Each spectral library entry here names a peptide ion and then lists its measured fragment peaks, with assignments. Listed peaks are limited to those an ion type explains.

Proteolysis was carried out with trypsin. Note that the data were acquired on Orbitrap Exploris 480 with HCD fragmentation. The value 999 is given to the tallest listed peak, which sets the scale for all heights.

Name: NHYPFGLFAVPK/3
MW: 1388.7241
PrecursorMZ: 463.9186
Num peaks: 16
120.082 999 imm(F)
129.104 86 y_1-H2O+
147.114 64 y_1+
219.115 69 int FA
226.157 78 y_2-H2O+
244.167 925 y_2+
252.111 331 b_2+
343.236 107 y_3+
389.222 64 int GLFA
414.275 151 y_4+
415.175 690 b_3+
512.228 122 b_4+
561.344 284 y_5+
716.319 381 b_6+
731.439 59 y_7+
829.397 115 b_7+
Est. probability: 0.99

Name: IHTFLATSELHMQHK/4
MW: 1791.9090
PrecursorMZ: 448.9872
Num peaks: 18
104.053 999 imm(M)
110.072 474 imm(H)
120.081 408 imm(F)
129.103 533 y_1-H2O+
130.087 237 y_1-NH3+
147.114 366 y_1+
251.152 223 b_2+
352.201 99 b_3+
362.207 100 int TFL
481.260 191 b_4-H2O+
499.267 192 b_4+
505.254 196 y_8++
543.275 118 y_4+
555.773 386 y_9++
582.285 185 y_10-H2O++
591.291 153 y_10++
612.344 114 b_5+
680.341 144 y_5+
Est. probability: 0.99

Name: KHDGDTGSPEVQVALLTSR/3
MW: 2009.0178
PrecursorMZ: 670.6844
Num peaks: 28
101.072 79 imm(Q)
102.056 56 imm(E)
110.072 56 imm(H)
175.121 115 y_1+
200.140 52 int VQ-CO
227.104 176 int PE
228.135 102 int VQ
363.202 157 y_3+
448.203 81 b_9++
454.231 68 int PEVQ
476.286 305 y_4+
512.720 335 b_10++
553.244 68 b_5+
562.259 213 b_11++
589.369 366 y_5+
626.285 414 b_12++
660.407 999 y_6+
666.814 68 b_13-H2O++
675.823 125 b_13++
711.330 138 b_14++
759.478 516 y_7+
780.331 117 b_8-H2O+
798.344 293 b_8+
870.523 74 y_8-NH3+
887.536 375 y_8+
986.612 82 y_9+
1024.440 348 b_10+
1123.500 187 b_11+
Est. probability: 0.99